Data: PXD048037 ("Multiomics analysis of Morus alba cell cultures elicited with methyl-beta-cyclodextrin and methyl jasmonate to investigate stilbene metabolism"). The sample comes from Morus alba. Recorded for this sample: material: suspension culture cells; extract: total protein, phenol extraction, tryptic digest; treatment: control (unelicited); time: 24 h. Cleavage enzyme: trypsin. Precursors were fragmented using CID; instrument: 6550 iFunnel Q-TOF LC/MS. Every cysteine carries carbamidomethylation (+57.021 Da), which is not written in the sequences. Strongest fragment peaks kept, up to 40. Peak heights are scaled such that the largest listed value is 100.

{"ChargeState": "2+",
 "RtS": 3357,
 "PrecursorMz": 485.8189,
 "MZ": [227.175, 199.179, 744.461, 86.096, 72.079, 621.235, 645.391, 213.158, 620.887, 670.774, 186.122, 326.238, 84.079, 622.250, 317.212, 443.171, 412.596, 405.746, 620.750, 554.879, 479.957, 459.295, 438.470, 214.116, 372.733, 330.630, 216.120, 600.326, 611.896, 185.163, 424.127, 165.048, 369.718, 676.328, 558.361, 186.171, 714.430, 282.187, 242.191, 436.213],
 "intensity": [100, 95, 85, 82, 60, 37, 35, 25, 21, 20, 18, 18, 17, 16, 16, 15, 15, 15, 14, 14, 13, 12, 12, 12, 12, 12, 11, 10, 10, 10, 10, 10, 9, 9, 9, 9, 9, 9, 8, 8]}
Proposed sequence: LLVSVAAGIK (0.99)
PTMs: none; Elemental formula: C45H83N11O12; Calculated monoisotopic mass: 969.6223 Da; Explained intensity: 60%; Measured neutral mass: 969.623 Da; Order not fixed by the main ion series: G8-K10
Interpreted peaks: immonium V at 72.079, immonium L/I at 86.096, int(LV-CO) at 185.163, a(2) at 199.179, int(LV) at 213.158, b(2) at 227.175, y(3) at 317.212, b(3) at 326.238, y(8)++ at 372.733, y(5) at 459.295, y(6) at 558.361, y(7) at 645.391, y(8) at 744.461